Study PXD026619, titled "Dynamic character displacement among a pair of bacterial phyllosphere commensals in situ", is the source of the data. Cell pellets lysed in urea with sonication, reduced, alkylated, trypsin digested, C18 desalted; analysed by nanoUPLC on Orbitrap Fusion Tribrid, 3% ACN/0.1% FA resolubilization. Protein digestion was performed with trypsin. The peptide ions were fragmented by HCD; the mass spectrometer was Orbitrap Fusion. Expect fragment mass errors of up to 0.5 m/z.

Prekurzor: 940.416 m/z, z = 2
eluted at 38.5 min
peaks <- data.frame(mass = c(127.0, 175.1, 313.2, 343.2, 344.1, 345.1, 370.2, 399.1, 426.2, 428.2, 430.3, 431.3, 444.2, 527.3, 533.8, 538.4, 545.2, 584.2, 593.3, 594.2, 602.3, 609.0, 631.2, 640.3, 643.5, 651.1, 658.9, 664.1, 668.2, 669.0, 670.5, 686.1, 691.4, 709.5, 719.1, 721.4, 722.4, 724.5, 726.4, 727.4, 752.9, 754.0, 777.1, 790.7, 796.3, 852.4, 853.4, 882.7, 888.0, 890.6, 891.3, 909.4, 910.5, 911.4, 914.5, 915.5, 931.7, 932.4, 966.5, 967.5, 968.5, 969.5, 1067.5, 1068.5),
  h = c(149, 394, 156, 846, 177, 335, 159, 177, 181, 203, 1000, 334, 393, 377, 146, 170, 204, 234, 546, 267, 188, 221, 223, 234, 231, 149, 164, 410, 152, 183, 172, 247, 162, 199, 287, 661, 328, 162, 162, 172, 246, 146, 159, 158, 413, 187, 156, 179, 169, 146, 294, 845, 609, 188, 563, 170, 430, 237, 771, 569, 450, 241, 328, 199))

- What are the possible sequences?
  VGDGDTGPNTGGMGAYSPAR
Reliability: 99%

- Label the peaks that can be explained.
  y1 (175.1) | y3 (343.2) | b5-18 (426.2) | y4 (430.3) | y4 isotope (431.3) | b5 (444.2) | b6-18 (527.3) | b6 (545.2) | b7-18 (584.2) | y5 (593.3) | y5 isotope (594.2) | b7 (602.3) | y15^2+ (719.1) | y7 (721.4) | y7 isotope (722.4) | b9-17 (796.3) | y8 (852.4) | y9 (909.4) | y9 isotope (910.5) | b10 (914.5) | b10 isotope (915.5) | precursor-18^2+ (931.7) | y10 (966.5) | y10 isotope (967.5) | y11 (1067.5) | y11 isotope (1068.5)

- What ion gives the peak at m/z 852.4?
  m/z 852.4 is labelled y8, which refers to the last 8 residues (MGAYSPAR), charge 1+.